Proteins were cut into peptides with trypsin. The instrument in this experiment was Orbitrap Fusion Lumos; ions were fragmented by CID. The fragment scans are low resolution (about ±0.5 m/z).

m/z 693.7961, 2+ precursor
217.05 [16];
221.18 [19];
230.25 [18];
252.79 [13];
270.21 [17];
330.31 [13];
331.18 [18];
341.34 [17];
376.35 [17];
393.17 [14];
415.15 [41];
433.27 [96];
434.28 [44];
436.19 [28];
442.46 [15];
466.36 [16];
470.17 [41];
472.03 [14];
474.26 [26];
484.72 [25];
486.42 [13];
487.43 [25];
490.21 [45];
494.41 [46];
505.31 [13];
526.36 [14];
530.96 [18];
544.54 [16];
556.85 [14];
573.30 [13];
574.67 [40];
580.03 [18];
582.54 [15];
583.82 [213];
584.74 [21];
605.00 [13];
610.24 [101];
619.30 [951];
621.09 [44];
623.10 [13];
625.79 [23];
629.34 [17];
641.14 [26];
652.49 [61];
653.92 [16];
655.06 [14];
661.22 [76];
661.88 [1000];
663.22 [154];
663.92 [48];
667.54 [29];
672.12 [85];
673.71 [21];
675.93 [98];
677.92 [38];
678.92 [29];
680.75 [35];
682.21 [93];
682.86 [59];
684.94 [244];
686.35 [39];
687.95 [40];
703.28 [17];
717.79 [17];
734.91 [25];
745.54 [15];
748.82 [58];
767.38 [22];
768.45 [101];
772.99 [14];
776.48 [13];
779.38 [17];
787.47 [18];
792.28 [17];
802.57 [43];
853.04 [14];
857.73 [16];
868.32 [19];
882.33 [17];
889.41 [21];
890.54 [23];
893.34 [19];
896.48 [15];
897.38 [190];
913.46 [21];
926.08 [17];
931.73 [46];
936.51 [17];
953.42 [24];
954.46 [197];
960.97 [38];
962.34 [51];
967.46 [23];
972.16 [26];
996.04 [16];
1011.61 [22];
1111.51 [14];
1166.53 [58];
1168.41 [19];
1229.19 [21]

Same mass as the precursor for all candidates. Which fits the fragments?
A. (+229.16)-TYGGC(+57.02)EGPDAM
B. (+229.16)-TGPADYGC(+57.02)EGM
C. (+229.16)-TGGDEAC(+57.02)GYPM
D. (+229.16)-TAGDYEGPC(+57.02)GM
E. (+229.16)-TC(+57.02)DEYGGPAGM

Candidate A.

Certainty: 0.99
Peaks accounted for: 619.30 is y6+, 684.94 is precursor-H2O++, 954.46 is b7+, 897.38 is b6+, 768.45 is b5+, 433.27 is y4+, 1166.53 is b9+, 494.41 is b2+, 490.21 is y5+, 415.15 is y4-H2O+